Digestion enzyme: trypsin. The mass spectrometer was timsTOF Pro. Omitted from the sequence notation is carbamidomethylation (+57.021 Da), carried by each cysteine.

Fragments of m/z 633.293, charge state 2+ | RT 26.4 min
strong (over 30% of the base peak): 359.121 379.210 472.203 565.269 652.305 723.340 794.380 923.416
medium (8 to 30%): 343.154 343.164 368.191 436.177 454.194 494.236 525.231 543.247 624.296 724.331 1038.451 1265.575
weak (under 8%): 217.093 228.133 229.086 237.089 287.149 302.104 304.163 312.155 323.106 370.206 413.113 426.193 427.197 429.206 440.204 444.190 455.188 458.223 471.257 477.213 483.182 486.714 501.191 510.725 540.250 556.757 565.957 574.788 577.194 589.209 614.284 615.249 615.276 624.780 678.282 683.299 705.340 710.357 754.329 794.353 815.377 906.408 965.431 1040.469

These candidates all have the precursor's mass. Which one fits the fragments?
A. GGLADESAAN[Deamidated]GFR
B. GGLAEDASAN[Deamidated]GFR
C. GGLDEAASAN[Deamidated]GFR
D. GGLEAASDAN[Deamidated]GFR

C, namely GGLDEAASAN[Deamidated]GFR. Ion types: b and y; matched: 7 for A, 9 for B, 13 for C and 5 for D.

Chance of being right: 0.99
Peak assignments: {"228.133": "b3", "343.164": "b4", "379.210": "y3", "454.194": "b5-H2O", "472.203": "b5", "477.213": "y4-NH3", "494.236": "y4", "510.725": "y10-H2O^2", "525.231": "b6-H2O", "543.247": "b6", "565.269": "y5", "614.284": "b7", "624.296": "precursor-H2O^2", "624.780": "precursor-NH3^2", "652.305": "y6", "683.299": "b8-H2O", "705.340": "y7-H2O", "723.340": "y7", "754.329": "b9-H2O", "794.380": "y8", "906.408": "y9-NH3", "923.416": "y9", "1038.451": "y10", "1265.575": "precursor"}